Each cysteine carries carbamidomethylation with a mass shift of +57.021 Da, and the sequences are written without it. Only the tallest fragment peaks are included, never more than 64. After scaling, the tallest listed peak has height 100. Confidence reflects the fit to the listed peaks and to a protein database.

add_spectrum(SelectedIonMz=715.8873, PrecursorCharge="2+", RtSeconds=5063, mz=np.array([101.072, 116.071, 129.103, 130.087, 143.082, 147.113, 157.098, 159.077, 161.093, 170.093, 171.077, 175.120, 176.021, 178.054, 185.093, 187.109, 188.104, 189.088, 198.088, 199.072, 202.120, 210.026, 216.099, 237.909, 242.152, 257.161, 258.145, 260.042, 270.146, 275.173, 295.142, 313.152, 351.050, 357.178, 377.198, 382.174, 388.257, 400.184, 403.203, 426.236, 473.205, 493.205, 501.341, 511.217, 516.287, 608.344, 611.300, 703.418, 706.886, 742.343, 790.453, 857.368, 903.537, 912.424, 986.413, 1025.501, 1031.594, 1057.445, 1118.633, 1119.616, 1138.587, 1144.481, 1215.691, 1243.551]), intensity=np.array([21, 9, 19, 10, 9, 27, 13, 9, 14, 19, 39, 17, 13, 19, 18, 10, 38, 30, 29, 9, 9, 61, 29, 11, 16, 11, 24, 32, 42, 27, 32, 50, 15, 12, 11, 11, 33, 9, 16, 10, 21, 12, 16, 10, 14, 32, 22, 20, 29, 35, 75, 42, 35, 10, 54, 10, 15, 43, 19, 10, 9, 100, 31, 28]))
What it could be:
#1 QSPSQISAMILQK (confident)
PTMs: none
Chemical formula: C61H107N17O20S
Calculated monoisotopic mass: 1429.7599 Da
Error: +0.1 ppm
Intensity explained: 50%
Neutral mass: 1429.760 Da
Annotated peaks: a1 101.072 | y1-H2O 129.103 | y1-NH3 130.087 | y1 147.113 | internal SP-CO 157.098 | internal SA 159.077 | internal SP 185.093 | a2 188.104 | b2-H2O 198.088 | b2-NH3 199.072 | b2 216.099 | internal QI 242.152 | y2-H2O 257.161 | y2-NH3 258.145 | y2 275.173 | b3-H2O 295.142 | b3 313.152 | b4-H2O 382.174 | y3 388.257 | b4 400.184 | internal ISAM 403.203 | internal PSQI 426.236 | y4 501.341 | b5-NH3 511.217 | y11²⁺ 608.344 | y6 703.418 | p-H2O²⁺ 706.886 | y7 790.453 | y8 903.537 | b9-H2O 912.424 | y9 1031.594 | y10 1118.633 | b11-H2O 1138.587 | y11 1215.691
Further peaks fit a co-eluting peptide: STVSAEDMSFAMR (2+), giving y1 175.120 | b2 189.088 | y3 377.198 | y5 611.300 | y6 742.343 | y7 857.368 | y8 986.413 | y9 1057.445 | y10 1144.481 | y11 1243.551

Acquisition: Cleaved with trypsin. What were the spectra measured on? Q Exactive.